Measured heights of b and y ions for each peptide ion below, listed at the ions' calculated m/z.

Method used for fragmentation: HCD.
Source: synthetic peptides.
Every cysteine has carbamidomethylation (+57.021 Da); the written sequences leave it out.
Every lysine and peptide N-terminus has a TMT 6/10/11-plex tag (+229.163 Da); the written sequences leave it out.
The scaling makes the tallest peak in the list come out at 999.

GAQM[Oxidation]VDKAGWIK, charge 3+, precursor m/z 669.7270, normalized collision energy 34
287.192 <90> = b1
358.229 <160> = b2
376.276 <470> = y1
486.287 <140> = b3
489.360 <210> = y2
580.881 <999> = y6^2
602.842 <60> = b7^2
633.323 <30> = b4
638.395 <140> = y7^2
666.871 <70> = b9^2
675.439 <90> = y3
687.929 <70> = y8^2
732.461 <210> = y4
759.911 <50> = b10^2
803.498 <120> = y5
816.453 <60> = b11^2
825.476 <20> = y10^2
847.418 <120> = b6

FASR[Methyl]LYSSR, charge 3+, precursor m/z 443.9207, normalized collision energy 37
175.119 <849> = y1
262.151 <110> = y2
349.183 <559> = y3
353.216 <310> = b4^2
377.239 <390> = b1
409.758 <130> = b5^2
441.743 <70> = y7^2
448.276 <440> = b2
477.262 <270> = y8^2
491.290 <200> = b6^2
512.246 <999> = y4
534.806 <200> = b7^2
535.308 <589> = b3
578.322 <559> = b8^2
625.330 <759> = y5

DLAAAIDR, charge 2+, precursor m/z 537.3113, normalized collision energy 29
175.119 <999> = y1
290.146 <20> = y2
345.197 <230> = b1
403.230 <10> = y3
458.281 <130> = b2
474.267 <30> = y4
529.318 <180> = b3
545.304 <60> = y5
600.355 <210> = b4
616.341 <130> = y6
671.393 <460> = b5
729.425 <240> = y7
784.477 <190> = b6
899.504 <869> = b7